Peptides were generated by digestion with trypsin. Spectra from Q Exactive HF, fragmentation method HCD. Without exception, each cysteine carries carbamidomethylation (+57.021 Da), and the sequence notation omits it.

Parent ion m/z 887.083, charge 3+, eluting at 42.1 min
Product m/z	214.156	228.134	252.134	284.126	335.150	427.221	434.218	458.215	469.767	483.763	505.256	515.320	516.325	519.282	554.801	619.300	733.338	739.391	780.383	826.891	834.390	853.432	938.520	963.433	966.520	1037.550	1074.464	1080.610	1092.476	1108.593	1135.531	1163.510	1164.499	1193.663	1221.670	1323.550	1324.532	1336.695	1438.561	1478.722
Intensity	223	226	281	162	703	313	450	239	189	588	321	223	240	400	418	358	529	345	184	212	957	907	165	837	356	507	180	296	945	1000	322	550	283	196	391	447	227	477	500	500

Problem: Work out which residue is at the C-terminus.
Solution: Arginine, i.e. R.

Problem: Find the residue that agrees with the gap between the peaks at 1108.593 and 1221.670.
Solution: The two peaks differ by 113.077; this matches leucine or isoleucine (L/I), residue mass 113.084.

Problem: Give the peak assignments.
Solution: 335.150 y2, 434.218 y3, 505.256 y4, 619.300 y5, 733.338 y6, 834.390 y7, 963.433 y8, 1092.476 y9, 1163.510 y10, 1323.550 y11, 1438.561 y12, 458.215 b3, 739.391 b6, 853.432 b7, 427.221 b7 2+, 966.520 b8, 483.763 b8 2+, 1037.550 b9, 519.282 b9 2+, 1108.593 b10, 554.801 b10 2+, 1221.670 b11, 1336.695 b12, 1074.464 y9-H2O, 1478.722 b13-H2O, 938.520 a8, 228.134 int LN

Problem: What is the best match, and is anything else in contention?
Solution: DWRPALNLAALDCAEETNNAVCR
Conf.: near certain, 99%